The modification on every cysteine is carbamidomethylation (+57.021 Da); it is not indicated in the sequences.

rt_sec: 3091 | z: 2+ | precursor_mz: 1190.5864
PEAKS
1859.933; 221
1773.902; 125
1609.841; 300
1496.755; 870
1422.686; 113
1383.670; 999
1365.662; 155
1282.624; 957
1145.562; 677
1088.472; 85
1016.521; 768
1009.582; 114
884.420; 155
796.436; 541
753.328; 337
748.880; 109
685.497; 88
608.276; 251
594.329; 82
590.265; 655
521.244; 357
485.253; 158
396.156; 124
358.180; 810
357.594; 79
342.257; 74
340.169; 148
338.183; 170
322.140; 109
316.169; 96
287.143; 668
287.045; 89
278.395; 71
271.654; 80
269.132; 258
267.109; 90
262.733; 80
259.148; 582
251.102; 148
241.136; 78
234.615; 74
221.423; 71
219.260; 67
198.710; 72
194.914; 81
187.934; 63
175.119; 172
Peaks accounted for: 175.119 y(1); 338.183 y(2); 485.253 y(3); 796.436 y(6); 1016.521 y(8); 1145.562 y(9); 1282.624 y(10); 1383.670 y(11); 1496.755 y(12); 748.880 y(12)++; 1609.841 y(13); 1859.933 y(15); 287.143 b(2); 358.180 b(3); 521.244 b(4); 608.276 b(5); 884.420 b(7); 1365.662 y(11)-H2O; 269.132 b(2)-H2O; 340.169 b(3)-H2O; 590.265 b(5)-H2O; 753.328 b(6)-H2O; 259.148 a(2); 251.102 internal YS; 267.109 internal HE; 322.140 internal AYS
Suggested sequence: [Acetyl]-MLAYSYILTHEGYPTIFYR
Chance of being right: 0.80
Close rivals: something else, probability 0.20
Precursor neutral mass: 2379.158 Da

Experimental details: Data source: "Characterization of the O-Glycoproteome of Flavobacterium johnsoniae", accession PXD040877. Sampled organism(s): Flavobacterium johnsoniae UW101. Sample details: strain: UW101; extract: SDS-PAGE gel bands, trypsin digest. Digestion: trypsin. Data were collected on Orbitrap Fusion Lumos.